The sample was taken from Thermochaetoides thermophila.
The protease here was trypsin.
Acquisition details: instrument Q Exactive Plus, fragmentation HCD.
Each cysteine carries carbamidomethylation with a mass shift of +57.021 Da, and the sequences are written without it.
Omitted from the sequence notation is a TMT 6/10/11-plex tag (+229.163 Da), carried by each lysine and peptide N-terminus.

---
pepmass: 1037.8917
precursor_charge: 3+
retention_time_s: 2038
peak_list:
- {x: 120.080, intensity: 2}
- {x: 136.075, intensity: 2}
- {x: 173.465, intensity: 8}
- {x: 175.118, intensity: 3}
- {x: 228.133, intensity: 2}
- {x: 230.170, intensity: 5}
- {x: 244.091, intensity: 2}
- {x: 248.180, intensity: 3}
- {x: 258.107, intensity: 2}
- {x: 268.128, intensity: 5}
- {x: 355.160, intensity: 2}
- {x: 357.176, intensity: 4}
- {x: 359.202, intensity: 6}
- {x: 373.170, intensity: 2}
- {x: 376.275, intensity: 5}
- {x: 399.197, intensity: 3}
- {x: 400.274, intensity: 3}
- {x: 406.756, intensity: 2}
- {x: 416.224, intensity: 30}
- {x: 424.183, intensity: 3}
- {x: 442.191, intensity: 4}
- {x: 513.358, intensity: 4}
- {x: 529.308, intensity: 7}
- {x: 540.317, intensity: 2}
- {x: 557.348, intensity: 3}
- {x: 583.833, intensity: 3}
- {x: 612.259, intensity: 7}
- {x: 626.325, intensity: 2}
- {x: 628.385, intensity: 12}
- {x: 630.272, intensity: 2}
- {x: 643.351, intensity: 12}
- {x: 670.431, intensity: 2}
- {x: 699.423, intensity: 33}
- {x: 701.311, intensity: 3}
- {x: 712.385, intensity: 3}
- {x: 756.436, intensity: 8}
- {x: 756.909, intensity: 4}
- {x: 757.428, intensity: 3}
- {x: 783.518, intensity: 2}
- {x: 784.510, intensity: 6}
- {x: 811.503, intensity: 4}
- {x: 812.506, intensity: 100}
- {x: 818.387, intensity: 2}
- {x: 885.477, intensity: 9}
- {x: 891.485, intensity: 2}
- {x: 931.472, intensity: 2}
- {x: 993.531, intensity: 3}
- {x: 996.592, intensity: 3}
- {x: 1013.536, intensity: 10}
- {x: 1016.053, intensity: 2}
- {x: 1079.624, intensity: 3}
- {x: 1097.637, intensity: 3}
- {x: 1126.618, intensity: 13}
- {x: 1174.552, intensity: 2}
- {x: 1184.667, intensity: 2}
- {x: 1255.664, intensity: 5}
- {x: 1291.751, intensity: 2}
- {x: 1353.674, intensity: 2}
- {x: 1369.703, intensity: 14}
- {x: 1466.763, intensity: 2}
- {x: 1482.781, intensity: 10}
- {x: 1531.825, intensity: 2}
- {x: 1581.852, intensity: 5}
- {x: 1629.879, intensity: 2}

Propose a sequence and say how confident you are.
AVIDAIPSTSSSTAVLNELQELNIGPSR (prob. 0.99)

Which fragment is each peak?
175.118 y1 +R | 359.202 y3 +PS | 416.224 y4 +G | 529.308 y5 +I | 643.351 y6 +N | 756.436 y7 +L | 885.477 y8 +E | 1013.536 y9 +Q | 1126.618 y10 +L | 1255.664 y11 +E | 1369.703 y12 +N | 1482.781 y13 +L | 1581.852 y14 +V | 400.274 b2 +AV | 513.358 b3 +I | 628.385 b4 +D | 699.423 b5 +A | 812.506 b6 +I | 996.592 b8 +PS | 1097.637 b9 +T | 1184.667 b10 +S | 1629.879 b15 | 399.197 y4-NH3 | 626.325 y6-NH3 | 1079.624 b9-H2O | 784.510 a6 | 228.133 int(LN) | 244.091 int(NE) | 258.107 int(QE) | 357.176 int(LNE) | 373.170 int(PSTS) | 230.170 intact tag

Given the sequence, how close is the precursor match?
Theoretical m/z 1037.8960; mass error -4.2 ppm.

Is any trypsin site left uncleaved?
Zero missed sites.

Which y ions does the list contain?
y1, y3, y4, y5, y6, y7, y8, y9, y10, y11, y12, y13 and y14.